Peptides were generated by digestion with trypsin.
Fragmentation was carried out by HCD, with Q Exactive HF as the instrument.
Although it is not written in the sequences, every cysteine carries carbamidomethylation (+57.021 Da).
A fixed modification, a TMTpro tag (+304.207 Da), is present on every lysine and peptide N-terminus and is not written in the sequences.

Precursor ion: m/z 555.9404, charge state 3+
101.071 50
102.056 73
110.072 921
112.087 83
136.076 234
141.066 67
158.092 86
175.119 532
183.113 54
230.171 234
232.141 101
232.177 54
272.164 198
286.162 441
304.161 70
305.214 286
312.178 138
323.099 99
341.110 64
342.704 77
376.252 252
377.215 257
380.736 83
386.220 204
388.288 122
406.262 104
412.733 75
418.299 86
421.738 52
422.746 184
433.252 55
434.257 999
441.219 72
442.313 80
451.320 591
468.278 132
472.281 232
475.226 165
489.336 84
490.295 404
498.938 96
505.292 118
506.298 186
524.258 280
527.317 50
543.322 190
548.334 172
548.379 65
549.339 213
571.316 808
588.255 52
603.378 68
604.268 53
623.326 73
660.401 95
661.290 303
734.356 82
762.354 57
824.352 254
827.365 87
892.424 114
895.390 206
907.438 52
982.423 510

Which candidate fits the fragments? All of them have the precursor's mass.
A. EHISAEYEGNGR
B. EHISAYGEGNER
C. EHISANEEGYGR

EHISAYGEGNER (B).

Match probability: 90%
Matched peaks:
102.056  immonium E
110.072  immonium H
112.087  immonium R-NH3
136.076  immonium Y
158.092  y1-NH3
175.119  y1
286.162  b2 2+
304.161  y2
305.214  whole tag
342.704  b3 2+
377.215  b4-H2O 2+
386.220  b4 2+
406.262  a1
412.733  b5-H2O 2+
421.738  b5 2+
434.257  b1
475.226  y4
543.322  a2
571.316  b2
604.268  y5
661.290  y6
824.352  y7
895.390  y8
982.423  y9